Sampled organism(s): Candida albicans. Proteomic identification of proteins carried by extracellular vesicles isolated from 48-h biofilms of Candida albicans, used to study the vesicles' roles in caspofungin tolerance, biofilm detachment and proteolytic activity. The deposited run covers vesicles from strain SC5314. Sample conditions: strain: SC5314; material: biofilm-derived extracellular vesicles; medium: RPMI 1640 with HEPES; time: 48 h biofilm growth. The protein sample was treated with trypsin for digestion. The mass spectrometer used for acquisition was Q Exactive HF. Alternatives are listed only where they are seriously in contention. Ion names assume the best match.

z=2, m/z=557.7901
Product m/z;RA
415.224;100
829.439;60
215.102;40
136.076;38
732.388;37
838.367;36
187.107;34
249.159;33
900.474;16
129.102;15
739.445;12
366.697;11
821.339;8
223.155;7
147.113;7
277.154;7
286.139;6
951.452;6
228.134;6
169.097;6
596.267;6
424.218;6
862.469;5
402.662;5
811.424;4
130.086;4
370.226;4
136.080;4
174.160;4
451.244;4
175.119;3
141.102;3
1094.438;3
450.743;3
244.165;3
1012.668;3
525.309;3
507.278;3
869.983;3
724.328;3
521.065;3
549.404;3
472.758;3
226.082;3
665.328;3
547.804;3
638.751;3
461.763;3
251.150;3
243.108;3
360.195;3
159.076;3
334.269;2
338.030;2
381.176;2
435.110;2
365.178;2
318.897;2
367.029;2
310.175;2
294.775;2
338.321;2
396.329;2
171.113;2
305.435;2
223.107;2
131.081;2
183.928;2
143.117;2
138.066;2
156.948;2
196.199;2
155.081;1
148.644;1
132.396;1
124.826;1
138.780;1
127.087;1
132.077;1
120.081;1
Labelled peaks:
129.102	y1-H2O+
130.086	y1-NH3+
141.102	internal AP-CO
143.117	internal VA-CO
147.113	y1+
169.097	internal AP
171.113	internal VA
187.107	a2+
215.102	b2+
286.139	b3+
365.178	b4-H2O+
366.697	y7++
415.224	y8++
450.743	y9++
451.244	y9++ isotope
507.278	y5+
732.388	y7+
811.424	y8-H2O+
829.439	y8+
900.474	y9+
Candidate sequences:
1. DVAPPQSTATK [0.95]
Mods: none | Monoisotopic mass: 1113.5666 Da | Mass error: -0.9 ppm | Bond coverage: 5 of 10 | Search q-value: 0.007 | Protein: Ribosome-associated protein STM1 (STM1, A0A1D8PK71) | Taxon: Candida albicans | Neutral mass: 1113.566 Da